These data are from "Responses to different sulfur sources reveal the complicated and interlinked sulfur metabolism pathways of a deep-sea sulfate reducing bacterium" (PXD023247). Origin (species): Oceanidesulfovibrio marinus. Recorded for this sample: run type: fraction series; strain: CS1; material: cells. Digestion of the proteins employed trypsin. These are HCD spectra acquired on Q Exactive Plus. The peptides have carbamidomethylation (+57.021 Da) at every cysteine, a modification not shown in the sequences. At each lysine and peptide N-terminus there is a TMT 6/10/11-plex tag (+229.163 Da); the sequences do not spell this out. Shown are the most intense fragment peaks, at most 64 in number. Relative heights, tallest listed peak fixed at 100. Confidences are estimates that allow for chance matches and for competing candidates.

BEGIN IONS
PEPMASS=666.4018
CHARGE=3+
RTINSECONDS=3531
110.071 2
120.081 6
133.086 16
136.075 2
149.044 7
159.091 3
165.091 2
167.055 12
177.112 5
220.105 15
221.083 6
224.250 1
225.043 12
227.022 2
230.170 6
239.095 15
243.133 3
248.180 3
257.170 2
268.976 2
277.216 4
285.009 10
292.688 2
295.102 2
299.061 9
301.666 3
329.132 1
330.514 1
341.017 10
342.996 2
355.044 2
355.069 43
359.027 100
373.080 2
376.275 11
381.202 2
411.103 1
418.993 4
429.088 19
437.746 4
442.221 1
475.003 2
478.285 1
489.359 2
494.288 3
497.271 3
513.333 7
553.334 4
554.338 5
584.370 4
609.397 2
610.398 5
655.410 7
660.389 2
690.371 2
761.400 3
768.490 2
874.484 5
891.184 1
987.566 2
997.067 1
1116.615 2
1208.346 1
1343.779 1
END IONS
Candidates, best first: {"FTPDALLEILAAHK": "90%"}
Modifications: only the fixed ones
Calculated monoisotopic mass: 1996.1763 Da
Precursor error: +3.6 ppm
Explained intensity: 16%
Cleavages seen: 11 of 13
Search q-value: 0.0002
Protein match: Acyl-CoA synthetase (E8L03_16655, A0ABX6NL35)
Protein positions: 275-288
Protein's organism: Oceanidesulfovibrio marinus
Stretches of unproven order: F1-T2, P3-D4
Fragment assignments:
110.071 → immonium H
120.081 → immonium F
230.170 → intact tag
257.170 → y2 2+
292.688 → y3 2+
376.275 → y1
478.285 → b2
513.333 → y2
584.370 → y3
655.410 → y4
660.389 → precursor-H2O 3+
690.371 → b4
761.400 → b5
768.490 → y5
874.484 → b6
987.566 → b7
1116.615 → b8